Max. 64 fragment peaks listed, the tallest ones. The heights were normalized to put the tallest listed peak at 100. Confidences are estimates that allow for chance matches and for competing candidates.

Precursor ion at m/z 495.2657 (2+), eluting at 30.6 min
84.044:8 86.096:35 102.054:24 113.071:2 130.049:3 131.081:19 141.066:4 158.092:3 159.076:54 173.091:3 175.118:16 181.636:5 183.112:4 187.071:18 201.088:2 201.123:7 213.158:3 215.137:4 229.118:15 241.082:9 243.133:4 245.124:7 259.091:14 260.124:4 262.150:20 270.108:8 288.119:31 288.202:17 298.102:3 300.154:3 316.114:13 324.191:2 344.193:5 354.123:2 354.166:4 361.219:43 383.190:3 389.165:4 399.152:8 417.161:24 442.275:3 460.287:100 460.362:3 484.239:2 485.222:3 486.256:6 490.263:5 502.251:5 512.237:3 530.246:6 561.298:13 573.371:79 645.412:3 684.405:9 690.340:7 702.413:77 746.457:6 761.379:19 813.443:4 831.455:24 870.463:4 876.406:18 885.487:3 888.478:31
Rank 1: TGEEIVVSR
Match probability: 0.99
Modified residues: none | Chemical formula: C41H72N12O16 | Intensity explained: 82% | Bond coverage: 8 of 8 | Neutral mass: 988.517 Da | Residues whose order the peaks leave open: none
Fragment assignments: y1 175.118 | y2 262.150 | y3 361.219 | y4 460.287 | y5 573.371 | y6 702.413 | y7 831.455 | y8 888.478 | b2 159.076 | b3 288.119 | b4 417.161 | b5 530.246 | y1-17 158.092 | y2-17 245.124 | y3-17 344.193 | y4-18 442.275 | y6-18 684.405 | y7-18 813.443 | y8-18 870.463 | b2-18 141.066 | b3-18 270.108 | b4-18 399.152 | b5-18 512.237 | a2 131.081 | a3 260.124 | a4 389.165 | a5 502.251 | precursor-18(2+) 486.256 | internal GE 187.071 | internal IV 213.158 | internal EI-28 215.137 | internal EE-18 241.082 | internal EI 243.133 | internal EE 259.091 | internal GEE-18 298.102 | internal GEE 316.114 | immonium E-18 84.044 | immonium L/I 86.096 | immonium E 102.054
Likely also present: IDAEASDLR [z=2] - b2 229.118 | y2 288.202 | b3 300.154 | y4 490.263 | y5 561.298 | y6 690.340 | y7 761.379 | y8 876.406

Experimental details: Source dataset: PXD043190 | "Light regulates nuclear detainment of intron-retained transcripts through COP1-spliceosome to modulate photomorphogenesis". Origin (species): Arabidopsis thaliana. Immunoprecipitation of tagged DCS proteins, on-bead Lys-C/trypsin digestion, StageTip cleanup; Easy-nLC 1200 with a 35 cm C18 column, 75 min gradient; Orbitrap Eclipse DDA with HCD fragmentation and ion-trap MS2. Sample conditions: genotype: DCS2 overexpression (YFP tag); treatment: immunoprecipitation bait DCS2 (YFP tag). Protease for the digest: trypsin. Peptide fragmentation: HCD.